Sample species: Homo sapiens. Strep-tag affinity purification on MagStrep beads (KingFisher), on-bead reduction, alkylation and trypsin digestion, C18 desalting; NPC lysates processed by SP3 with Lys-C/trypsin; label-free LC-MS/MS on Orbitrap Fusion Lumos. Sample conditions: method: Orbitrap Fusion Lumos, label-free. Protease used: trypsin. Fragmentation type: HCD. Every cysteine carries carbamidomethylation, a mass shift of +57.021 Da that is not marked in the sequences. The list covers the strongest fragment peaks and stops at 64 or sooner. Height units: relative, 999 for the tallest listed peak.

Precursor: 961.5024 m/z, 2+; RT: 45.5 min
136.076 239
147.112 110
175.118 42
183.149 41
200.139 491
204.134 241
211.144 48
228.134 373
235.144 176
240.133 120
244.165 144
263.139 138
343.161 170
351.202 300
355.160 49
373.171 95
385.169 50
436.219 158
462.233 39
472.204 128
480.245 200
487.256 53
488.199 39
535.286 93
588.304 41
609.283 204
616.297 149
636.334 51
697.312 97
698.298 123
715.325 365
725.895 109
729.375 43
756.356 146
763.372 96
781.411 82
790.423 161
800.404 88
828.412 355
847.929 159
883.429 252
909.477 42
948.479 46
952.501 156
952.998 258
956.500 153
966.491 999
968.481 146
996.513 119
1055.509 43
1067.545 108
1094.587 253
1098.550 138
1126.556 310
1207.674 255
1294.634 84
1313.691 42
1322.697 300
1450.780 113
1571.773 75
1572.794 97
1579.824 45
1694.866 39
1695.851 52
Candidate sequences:
- NLDEKDLKPLFEEFGK 99%
PTMs: none
Precursor mass error: +3.6 ppm
Explained intensity: 71%
Cleavages seen: 13 of 15
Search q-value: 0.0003
Residues the ladder does not order: N1-L2, P9-L10
Peak annotations: y1+ at 147.112, y2+ at 204.134, y3+ at 351.202, y4+ at 480.245, y5+ at 609.283, y6+ at 756.356, y8+ at 966.491, y9+ at 1094.587, y10+ at 1207.674, y11+ at 1322.697, y12+ at 1450.780, y12++ at 725.895, y13+ at 1579.824, y13++ at 790.423, y14+ at 1694.866, y14++ at 847.929, b2+ at 228.134, b3+ at 343.161, b4+ at 472.204, b6+ at 715.325, b7+ at 828.412, b8+ at 956.500, b11+ at 1313.691, b13+ at 1571.773, y4-H2O+ at 462.233, y8-H2O+ at 948.479, y13-H2O++ at 781.411, b6-H2O+ at 697.312, b6-NH3+ at 698.298, a2+ at 200.139, precursor-H2O++ at 952.501, precursor-NH3++ at 952.998, int. PL-CO at 183.149, int. PL at 211.144, int. DEK-H2O at 355.160, int. DEK at 373.171, int. PLFE at 487.256, int. DEKD at 488.199, int. PLFEE at 616.297